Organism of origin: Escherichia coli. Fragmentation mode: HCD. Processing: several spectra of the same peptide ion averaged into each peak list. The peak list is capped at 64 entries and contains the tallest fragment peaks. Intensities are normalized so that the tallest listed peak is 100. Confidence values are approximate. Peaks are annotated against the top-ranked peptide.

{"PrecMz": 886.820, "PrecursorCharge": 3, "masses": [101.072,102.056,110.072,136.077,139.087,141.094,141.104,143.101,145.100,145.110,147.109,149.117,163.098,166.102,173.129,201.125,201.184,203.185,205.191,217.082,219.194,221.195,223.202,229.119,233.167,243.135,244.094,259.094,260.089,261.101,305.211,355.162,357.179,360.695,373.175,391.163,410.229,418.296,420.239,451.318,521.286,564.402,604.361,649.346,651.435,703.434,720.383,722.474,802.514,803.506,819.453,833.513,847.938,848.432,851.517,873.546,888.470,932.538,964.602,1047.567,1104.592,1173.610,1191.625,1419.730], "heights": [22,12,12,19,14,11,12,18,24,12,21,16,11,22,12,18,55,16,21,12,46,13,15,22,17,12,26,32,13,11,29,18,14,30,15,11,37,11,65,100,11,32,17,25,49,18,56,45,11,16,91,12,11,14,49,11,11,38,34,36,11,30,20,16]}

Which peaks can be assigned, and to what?
451.318,y1+
564.402,y2+
651.435,y3+
722.474,y4+
851.517,y5+
964.602,y6+
420.239,b1+
521.286,b2+
649.346,b3+
720.383,b4+
819.453,b5+
932.538,b6+
1047.567,b7+
1104.592,b8+
1191.625,b9+
1419.730,b11+
833.513,y5-H2O+
1173.610,b9-H2O+
173.129,SL-CO internal
201.125,SL internal
229.119,LD internal
243.135,IE internal
244.094,DQ internal
260.089,DGS internal
357.179,LDQ internal
373.175,LDGS internal
391.163,DQF internal
101.072,imm. Q
102.056,imm. E
305.211,whole tag

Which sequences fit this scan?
{"(itraq8)-N(deam)TQAVLDGSLDQFIEASLK(itraq8)": "very strong"}